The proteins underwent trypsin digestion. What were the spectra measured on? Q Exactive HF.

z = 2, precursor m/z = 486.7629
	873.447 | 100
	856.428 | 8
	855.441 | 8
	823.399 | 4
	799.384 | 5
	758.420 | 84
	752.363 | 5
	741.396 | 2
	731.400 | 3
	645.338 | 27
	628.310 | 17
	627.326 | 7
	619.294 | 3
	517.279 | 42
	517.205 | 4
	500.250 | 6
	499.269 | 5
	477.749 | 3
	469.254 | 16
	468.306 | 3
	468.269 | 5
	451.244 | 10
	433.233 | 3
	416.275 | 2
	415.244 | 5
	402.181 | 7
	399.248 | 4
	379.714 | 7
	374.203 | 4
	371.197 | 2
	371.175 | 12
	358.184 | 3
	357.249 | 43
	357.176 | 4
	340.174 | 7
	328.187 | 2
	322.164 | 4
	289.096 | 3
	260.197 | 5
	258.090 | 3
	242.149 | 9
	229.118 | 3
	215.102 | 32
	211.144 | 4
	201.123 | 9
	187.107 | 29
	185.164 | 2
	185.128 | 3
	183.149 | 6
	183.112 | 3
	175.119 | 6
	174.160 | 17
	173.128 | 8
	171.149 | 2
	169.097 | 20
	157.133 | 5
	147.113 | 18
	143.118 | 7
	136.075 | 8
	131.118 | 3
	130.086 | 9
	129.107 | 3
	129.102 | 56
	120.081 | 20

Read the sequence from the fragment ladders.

The precursor m/z of 486.7629 at charge 2+ translates to a neutral mass of 971.511 Da.

The y series is read from the C-terminus and starts from water plus a proton (19.018):
y1 147.113: +128.095 = K
y2 260.197: +113.084 = L/I
y3 357.249: +97.052 = P
y4 517.279: +160.030 = C(+57.02)
y5 645.338: +128.059 = Q
y6 758.420: +113.082 = L/I
y7 873.447: +115.027 = D
Intact peptide (MH+) less the final y ion: 99.07 = V

The b ladder begins at 1.007 (a proton) and is read from the N-terminus:
b2 215.102: +214.095 = maybe D + V; order not shown
b3 328.187: +113.085 = L/I

Calculated mass 971.511 Da; matched peptide VDLQC[Carbamidomethyl]PIK. Caveat: nothing in these steps tells L from I.

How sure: 99%
Assigned peaks:
ion	m/z
y(1)	147.113
y(2)	260.197
y(3)	357.249
y(4)	517.279
y(5)	645.338
y(6)	758.420
y(6)^2	379.714
y(7)	873.447
b(2)	215.102
b(3)	328.187
y(1)-18	129.102
y(1)-17	130.086
y(4)-18	499.269
y(4)-17	500.250
y(5)-17	628.310
y(6)-17	741.396
y(6)-17^2	371.197
y(7)-18	855.441
y(7)-17	856.428
a(2)	187.107
internal PI-28	183.149
internal DL-28	201.123
internal PI	211.144
internal DL	229.118
internal LQ	242.149
internal C[Carbamidomethyl]P	258.090
internal QC[Carbamidomethyl]	289.096
internal DLQ	357.176
internal C[Carbamidomethyl]PI	371.175
internal LQC[Carbamidomethyl]	402.181
internal DLQC[Carbamidomethyl]	517.205